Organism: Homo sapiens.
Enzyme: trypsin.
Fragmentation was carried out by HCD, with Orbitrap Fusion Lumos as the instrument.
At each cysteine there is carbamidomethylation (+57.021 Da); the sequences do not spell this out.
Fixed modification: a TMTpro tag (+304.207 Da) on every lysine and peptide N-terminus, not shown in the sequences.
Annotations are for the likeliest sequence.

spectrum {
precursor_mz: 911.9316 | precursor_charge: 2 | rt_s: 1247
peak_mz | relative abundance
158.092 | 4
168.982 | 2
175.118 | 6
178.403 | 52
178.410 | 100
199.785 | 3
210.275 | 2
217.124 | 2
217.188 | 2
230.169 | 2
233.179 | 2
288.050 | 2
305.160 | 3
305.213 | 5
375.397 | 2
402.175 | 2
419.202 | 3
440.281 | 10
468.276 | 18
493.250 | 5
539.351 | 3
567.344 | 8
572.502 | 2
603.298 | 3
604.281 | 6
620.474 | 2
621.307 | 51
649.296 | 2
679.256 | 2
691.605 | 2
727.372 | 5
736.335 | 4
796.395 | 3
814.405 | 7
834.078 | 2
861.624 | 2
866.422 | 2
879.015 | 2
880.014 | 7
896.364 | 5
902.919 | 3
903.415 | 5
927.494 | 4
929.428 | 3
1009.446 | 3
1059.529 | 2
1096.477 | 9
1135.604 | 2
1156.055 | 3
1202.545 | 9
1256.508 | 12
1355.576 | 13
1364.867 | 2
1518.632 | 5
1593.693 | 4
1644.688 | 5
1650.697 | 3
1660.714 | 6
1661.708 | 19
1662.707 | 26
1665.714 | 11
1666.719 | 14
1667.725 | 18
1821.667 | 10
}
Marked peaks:
mz,ion
158.092,y(1)-NH3+
175.118,y(1)+
305.160,y(2)-NH3+
305.213,whole tag
419.202,y(3)-NH3+
440.281,a(1)+
468.276,b(1)+
493.250,y(4)+
539.351,a(2)+
567.344,b(2)+
604.281,y(5)-NH3+
621.307,y(5)+
727.372,b(3)+
736.335,y(6)+
796.395,b(4)-H2O+
814.405,b(4)+
896.364,y(7)+
902.919,prec-H2O++
903.415,prec-NH3++
927.494,b(5)+
1009.446,y(8)+
1096.477,y(9)+
1202.545,b(7)+
1256.508,y(10)+
1355.576,y(11)+
Call: YVCSICDQGNFR
Estimated confidence: 99%
Modified residues: only the fixed ones; Elemental formula: C71[13C]7H120N20[15N]2O24S2; Calculated monoisotopic mass: 1821.8463 Da; Precursor mass error: +1.3 ppm; Share of listed intensity explained: 38%; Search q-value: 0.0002; Protein match: Zinc finger and BTB domain-containing protein 1 (ZBTB1, Q9Y2K1); Location: 634-645; Protein's organism: Homo sapiens; Order not shown by the fragments: G9-F11